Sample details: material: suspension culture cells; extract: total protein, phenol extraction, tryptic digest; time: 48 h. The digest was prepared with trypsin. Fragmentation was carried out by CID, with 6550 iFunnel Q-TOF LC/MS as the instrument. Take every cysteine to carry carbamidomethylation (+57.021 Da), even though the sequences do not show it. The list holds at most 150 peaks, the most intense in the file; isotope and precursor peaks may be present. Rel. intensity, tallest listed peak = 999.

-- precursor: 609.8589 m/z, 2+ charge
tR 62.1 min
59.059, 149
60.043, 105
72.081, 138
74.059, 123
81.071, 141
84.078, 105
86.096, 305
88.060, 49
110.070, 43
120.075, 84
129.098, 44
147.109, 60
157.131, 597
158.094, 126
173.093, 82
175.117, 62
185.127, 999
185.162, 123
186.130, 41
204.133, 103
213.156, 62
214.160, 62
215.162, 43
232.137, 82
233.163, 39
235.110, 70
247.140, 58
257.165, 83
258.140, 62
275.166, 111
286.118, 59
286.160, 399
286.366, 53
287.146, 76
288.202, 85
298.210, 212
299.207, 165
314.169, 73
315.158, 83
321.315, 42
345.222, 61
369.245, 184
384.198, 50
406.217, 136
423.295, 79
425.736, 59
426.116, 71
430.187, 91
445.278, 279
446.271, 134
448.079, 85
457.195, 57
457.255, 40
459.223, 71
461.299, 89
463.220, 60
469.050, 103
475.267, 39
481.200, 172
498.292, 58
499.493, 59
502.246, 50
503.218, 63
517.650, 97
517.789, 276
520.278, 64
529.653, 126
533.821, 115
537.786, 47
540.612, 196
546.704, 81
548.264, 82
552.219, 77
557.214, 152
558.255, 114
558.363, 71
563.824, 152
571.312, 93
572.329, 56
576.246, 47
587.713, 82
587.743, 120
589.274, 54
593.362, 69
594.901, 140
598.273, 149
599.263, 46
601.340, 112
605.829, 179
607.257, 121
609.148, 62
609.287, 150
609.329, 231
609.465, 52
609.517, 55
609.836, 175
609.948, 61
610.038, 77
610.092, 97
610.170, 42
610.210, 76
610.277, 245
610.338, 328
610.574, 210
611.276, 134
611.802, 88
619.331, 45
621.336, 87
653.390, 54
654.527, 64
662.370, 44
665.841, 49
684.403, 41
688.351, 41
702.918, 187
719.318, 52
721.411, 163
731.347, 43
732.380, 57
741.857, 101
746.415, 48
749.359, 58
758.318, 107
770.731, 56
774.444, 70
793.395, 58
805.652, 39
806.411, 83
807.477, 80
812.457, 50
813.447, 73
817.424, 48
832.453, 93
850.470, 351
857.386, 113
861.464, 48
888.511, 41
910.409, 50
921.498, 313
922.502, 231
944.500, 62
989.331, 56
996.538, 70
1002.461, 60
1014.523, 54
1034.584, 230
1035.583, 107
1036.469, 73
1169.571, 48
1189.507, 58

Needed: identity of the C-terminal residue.
Residue: lysine (K).

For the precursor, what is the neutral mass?
Neutral mass = 2 × (m/z − 1.00728) = 1217.703 Da.

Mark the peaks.
275.166 y2 +QK, 445.278 y4 +AV, 558.363 y5 +I, 721.411 y6 +Y, 850.470 y7 +E, 425.736 y7++, 921.498 y8 +A, 1034.584 y9 +L, 517.789 y9++, 185.127 b2 +AL, 298.210 b3 +L, 369.245 b4 +A, 498.292 b5 +E, 774.444 b7 +YI, 258.140 y2-NH3, 832.453 y7-H2O, 157.131 a2, 601.340 precursor-NH3++, 314.169 int LAE, 72.081 imm. V, 86.096 imm. L/I, 186.130 b2 iso1, 922.502 y8 iso1, 1035.583 y9 iso1

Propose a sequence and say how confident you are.
1) ALLAEYIAVQK: 99%